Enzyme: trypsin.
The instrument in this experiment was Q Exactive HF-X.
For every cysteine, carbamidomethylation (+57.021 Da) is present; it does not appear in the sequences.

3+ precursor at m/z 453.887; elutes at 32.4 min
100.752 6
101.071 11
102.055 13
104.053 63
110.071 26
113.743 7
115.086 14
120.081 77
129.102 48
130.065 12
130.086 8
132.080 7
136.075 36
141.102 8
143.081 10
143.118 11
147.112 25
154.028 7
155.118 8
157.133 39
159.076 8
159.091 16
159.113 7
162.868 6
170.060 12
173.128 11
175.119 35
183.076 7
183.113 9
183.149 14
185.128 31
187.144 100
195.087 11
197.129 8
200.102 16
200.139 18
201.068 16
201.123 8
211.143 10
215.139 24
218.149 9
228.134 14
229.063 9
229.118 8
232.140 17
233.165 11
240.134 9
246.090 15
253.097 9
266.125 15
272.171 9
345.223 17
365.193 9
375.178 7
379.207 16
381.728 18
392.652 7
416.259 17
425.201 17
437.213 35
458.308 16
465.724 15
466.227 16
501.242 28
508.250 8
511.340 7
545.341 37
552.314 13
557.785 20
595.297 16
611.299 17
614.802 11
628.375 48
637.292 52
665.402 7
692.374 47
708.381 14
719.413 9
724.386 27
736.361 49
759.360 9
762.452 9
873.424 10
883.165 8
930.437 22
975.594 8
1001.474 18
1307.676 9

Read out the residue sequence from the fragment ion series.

The precursor has m/z 453.887 and charge 3+, which gives a neutral mass of 1358.639 Da.

From the C-terminus, the y series, with water plus one proton (19.018) as its origin:
y1 175.119: +156.101 = R
y2 232.140: +57.021 = G
y3 379.207: +147.067 = F
y4 508.250: +129.043 = E
y5 637.292: +129.042 = E
y6 736.361: +99.069 = V
y7 873.424: +137.063 = H
y8 930.437: +57.013 = G
y9 1001.474: +71.037 = A
Intact peptide (MH+) less the final y ion: 358.17 = a stretch of undetermined residues

Sequence with mass gaps: {358.17}AGHVEEFGR.

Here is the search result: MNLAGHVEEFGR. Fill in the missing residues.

- MNL: calculated 358.167, observed 358.17
Peptide mass: 1358.640 Da (calculated).

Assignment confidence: almost certain
Peak identities: imm. F at 120.081, imm. M at 104.053, y5 at 637.292, y6 at 736.361, y1 at 175.119, y7²⁺ at 437.213, y9²⁺ at 501.242, imm. H at 110.071, y8 at 930.437, y10²⁺ at 557.785, y9 at 1001.474, y2 at 232.140, y3 at 379.207, y8²⁺ isotope at 466.227, b2 at 246.090, y8²⁺ at 465.724, internal AGH at 266.125, imm. E at 102.055, y11²⁺ at 614.802, y7 at 873.424, internal AGHV at 365.193, b2-NH3 at 229.063, y4 at 508.250